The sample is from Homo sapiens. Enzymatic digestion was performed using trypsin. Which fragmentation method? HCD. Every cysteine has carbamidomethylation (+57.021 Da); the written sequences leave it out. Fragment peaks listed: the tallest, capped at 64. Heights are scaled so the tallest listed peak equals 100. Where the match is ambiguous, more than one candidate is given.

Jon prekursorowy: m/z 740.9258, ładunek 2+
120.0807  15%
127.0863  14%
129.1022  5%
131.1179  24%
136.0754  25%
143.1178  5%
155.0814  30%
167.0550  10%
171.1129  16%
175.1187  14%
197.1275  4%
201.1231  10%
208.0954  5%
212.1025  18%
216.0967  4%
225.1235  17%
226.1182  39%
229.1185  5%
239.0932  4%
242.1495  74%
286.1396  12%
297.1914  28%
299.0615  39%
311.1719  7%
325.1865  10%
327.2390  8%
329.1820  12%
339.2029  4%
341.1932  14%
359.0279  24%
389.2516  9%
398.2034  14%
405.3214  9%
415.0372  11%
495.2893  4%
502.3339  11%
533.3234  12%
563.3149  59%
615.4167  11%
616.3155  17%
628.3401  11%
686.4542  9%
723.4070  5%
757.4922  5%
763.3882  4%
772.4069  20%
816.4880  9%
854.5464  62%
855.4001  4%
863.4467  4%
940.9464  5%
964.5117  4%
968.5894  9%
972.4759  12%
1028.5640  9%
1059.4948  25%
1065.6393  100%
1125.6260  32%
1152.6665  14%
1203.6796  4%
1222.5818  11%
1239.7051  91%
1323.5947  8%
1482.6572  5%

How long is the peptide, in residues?
14 residues.

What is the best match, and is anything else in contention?
LQSSPNPAALLTLR
Match confidence: 0.99

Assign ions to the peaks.
y1 = 175.1187, int PN = 212.1025, int QS = 216.0967, b2-NH3 = 225.1235, b2 = 242.1495, b3-H2O = 311.1719, b3 = 329.1820, y3 = 389.2516, b4-H2O = 398.2034, y4 = 502.3339, y10 2+ = 533.3234, y5 = 615.4167, y6 = 686.4542, y7 = 757.4922, y8 = 854.5464, y9 = 968.5894, y10 = 1065.6393, y11 = 1152.6665, y12 = 1239.7051

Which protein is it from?
Dedicator of cytokinesis protein 6 (DOCK6, Q96HP0), residues 1028 to 1041.